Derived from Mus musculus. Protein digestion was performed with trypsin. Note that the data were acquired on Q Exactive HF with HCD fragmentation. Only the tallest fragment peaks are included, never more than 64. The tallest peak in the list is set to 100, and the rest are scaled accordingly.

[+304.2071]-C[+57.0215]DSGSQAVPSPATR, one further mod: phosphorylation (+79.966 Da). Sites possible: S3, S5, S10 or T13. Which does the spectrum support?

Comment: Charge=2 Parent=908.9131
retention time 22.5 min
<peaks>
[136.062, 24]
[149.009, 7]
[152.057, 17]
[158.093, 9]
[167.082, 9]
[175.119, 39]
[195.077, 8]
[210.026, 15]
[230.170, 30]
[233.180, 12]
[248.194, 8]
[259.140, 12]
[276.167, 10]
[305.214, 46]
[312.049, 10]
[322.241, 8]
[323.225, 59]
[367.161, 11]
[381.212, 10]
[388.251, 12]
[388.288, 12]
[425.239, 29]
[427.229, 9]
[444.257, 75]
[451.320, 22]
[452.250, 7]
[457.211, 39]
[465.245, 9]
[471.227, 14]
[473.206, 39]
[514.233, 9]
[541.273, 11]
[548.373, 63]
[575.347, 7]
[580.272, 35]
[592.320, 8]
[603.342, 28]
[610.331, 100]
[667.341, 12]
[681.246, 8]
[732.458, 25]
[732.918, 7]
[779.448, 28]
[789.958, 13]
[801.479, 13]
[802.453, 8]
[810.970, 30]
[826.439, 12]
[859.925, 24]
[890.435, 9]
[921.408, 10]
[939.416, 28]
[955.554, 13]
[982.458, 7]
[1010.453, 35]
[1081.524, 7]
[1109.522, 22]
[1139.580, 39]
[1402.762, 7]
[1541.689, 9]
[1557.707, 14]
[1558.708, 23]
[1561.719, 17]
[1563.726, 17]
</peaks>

Localized to S10: [+304.2071]-C[+57.0215]DSGSQAVPS[+79.9663]PATR. When tested against y(2) at 276.167 and y(4) at 444.257, the placement at S10 holds and the placement at T13 does not. The fragment evidence, b(6) at 939.416, b(7) at 1010.453 and b(8) at 1109.522, agrees with S10 but not with S5. For b(6) at 939.416, b(7) at 1010.453 and b(8) at 1109.522, S10 gives a match and placement on S3 gives none.

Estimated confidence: 99%
Peak assignments: 175.12 is y(1) +R, 276.17 is y(2) +T, 444.26 is y(4) +PA, 465.25 is b(1) +[+304.2071]-C[+57.0215], 580.27 is b(2) +D, 939.42 is b(6), 1010.45 is b(7) +A, 1109.52 is b(8) +V, 158.09 is y(1)-NH3, 259.14 is y(2)-NH3, 427.23 is y(4)-NH3, 610.33 is y(6)-H3PO4, 1139.58 is y(12)-H3PO4, 921.41 is b(6)-H2O, 982.46 is a(7), 1081.52 is a(8), 859.93 is parent-H3PO4++, 305.21 is intact tag